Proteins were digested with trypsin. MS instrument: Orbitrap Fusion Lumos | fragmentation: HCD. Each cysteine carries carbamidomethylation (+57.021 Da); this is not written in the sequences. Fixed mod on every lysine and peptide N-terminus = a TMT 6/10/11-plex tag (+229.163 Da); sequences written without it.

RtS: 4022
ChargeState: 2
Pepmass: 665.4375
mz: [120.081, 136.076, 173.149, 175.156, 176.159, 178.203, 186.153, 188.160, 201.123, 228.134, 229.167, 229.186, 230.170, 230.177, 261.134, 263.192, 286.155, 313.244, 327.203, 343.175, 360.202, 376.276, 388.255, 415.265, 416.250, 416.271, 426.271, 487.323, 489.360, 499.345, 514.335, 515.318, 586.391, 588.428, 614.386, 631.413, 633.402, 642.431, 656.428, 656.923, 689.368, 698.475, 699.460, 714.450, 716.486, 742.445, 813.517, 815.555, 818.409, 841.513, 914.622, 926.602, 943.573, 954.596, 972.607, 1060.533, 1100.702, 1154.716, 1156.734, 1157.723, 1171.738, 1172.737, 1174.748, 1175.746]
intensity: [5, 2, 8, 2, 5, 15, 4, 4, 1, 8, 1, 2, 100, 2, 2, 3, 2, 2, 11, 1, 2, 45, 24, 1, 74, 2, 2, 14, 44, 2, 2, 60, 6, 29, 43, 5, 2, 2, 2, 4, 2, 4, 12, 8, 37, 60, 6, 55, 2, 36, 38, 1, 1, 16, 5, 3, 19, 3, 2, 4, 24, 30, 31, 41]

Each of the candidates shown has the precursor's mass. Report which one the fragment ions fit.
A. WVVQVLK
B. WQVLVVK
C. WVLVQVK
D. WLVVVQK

A

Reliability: 99%
Explained peaks:
228.134: VQ internal
230.170: whole tag
327.203: VVQ internal
376.276: y1
388.255: a1
416.250: b1
426.271: VVQV internal
487.323: a2
489.360: y2
515.318: b2
586.391: a3
588.428: y3
614.386: b3
656.428: precursor-H2O^2
656.923: precursor-NH3^2
698.475: y4-H2O
699.460: y4-NH3
714.450: a4
716.486: y4
742.445: b4
813.517: a5
815.555: y5
841.513: b5
914.622: y6
926.602: a6
954.596: b6